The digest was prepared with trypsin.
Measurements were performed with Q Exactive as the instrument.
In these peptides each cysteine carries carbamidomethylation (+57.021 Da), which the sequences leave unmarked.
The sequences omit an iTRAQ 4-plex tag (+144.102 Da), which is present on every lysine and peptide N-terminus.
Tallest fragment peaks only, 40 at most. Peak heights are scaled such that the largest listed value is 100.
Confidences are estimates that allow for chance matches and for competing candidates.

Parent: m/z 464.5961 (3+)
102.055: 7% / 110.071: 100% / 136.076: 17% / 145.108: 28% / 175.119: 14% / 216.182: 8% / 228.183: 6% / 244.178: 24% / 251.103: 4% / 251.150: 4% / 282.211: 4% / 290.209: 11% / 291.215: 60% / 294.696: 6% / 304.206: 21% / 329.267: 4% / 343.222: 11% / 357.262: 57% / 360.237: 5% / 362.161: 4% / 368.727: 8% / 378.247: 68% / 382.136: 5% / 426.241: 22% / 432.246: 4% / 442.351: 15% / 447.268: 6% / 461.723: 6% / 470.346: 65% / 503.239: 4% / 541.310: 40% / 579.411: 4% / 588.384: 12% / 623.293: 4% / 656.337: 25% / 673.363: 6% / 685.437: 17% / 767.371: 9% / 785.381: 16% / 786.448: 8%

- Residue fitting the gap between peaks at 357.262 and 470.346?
  Gap 113.084: leucine or isoleucine (L/I), residue mass 113.084.

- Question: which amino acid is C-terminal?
  Residue: lysine (K).

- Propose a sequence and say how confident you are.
  VILHEDYSK (confident)

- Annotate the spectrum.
  imm E 102.06, imm H 110.07, imm Y 136.08, intact tag 145.11, a1 216.18, b1 244.18, int. YS 251.10, int. LH 251.15, y1 291.22, b4^2+ 304.21, a2 329.27, b2 357.26, y2-H2O 360.24, b5^2+ 368.73, y2 378.25, int. HED 382.14, b6^2+ 426.24, a3 442.35, y6^2+ 461.72, b3 470.35, y3 541.31, y4 656.34, y5-H2O 767.37, y5 785.38

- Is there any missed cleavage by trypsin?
  Count: 0.

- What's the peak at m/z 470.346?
  Assignment for m/z 470.346: b3, i.e. the first 3 residues (VIL), charge 1+.

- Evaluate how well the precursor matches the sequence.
  The theoretical m/z is 464.5973, which gives an error of -2.5 ppm.